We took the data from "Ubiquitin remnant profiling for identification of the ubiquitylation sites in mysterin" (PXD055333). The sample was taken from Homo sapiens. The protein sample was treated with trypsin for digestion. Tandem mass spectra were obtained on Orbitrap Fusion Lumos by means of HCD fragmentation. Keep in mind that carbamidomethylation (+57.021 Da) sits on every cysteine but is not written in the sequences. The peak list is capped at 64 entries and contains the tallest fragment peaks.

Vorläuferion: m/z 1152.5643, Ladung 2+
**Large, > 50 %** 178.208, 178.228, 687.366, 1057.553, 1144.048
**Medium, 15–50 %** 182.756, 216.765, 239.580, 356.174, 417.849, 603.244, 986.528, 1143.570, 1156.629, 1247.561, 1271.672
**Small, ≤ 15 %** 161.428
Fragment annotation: 687.37 is y6; 986.53 is y8; 1057.55 is y9; 1143.57 is prec-H2O^2; 1144.05 is prec-NH3^2; 1156.63 is y10; 1247.56 is b11; 1271.67 is y11
Top hit: ESKEEETSIDVAGK(+114.04)PNEVTK 90%
Share of listed intensity explained: 57% | Cleavages seen: 5 of 19 | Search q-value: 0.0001 | Protein's organism: Homo sapiens | Neutral mass: 2303.114 Da | Residues whose order the peaks leave open: E1-I9, G13-K14, P15-K20